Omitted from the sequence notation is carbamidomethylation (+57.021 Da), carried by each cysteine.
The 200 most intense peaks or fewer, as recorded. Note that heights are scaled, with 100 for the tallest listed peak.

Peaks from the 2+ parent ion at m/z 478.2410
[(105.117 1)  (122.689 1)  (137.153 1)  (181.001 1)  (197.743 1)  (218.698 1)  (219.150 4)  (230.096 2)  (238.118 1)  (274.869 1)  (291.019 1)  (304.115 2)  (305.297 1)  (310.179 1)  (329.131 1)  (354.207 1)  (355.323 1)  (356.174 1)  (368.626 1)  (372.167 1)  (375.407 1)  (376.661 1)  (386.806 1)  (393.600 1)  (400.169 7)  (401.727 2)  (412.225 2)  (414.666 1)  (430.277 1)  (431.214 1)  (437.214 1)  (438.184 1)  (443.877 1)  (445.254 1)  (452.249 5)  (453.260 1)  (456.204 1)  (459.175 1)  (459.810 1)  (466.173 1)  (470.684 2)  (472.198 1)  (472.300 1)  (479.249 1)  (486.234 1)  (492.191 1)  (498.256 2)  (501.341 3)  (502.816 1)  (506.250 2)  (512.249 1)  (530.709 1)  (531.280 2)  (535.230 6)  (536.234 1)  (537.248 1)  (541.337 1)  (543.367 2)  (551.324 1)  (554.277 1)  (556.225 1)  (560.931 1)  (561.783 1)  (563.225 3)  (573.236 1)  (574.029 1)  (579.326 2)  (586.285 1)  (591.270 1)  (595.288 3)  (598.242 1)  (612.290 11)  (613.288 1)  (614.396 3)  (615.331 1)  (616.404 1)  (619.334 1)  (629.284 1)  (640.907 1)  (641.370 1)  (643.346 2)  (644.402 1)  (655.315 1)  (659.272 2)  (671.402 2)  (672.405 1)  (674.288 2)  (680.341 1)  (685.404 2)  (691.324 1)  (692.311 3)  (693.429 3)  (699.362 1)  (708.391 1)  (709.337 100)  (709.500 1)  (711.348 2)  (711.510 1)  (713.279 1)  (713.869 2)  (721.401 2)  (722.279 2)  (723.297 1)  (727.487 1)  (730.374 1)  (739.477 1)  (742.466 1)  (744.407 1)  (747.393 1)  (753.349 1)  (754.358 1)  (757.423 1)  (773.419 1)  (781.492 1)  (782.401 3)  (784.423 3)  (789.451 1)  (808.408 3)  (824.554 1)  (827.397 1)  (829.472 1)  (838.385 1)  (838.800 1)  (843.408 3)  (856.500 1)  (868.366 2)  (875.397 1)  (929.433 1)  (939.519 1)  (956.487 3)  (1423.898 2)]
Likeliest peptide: FVPCAAYK
Posterior probability: 0.98
Could also be: none
Chemical formula: C45H66N10O11S; Calculated mass: 954.4633 Da; Precursor error: +4.3 ppm; Intensity explained: 49%; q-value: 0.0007; Measured neutral mass: 954.467 Da
Fragment annotation: 310.18: y2; 452.25: y4; 612.29: y5; 709.34: y6; 808.41: y7; 692.31: y6-NH3; 219.15: a2; 466.17: int CAAY; 563.23: int PCAAY; 613.29: y5 13C

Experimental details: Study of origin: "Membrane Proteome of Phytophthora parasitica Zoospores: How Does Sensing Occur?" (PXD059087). The biological material was derived from Phytophthora nicotianae. Sample details: material: zoospore flagella membrane fraction; time: zoospore stage; medium: V8 liquid medium, then 2% water agar for 7 days, zoospores released in water; extract: membrane-enriched (Mem-PER), SDS-PAGE gel band in-gel tryptic digest. For digestion, trypsin was used. Recorded on timsTOF Pro.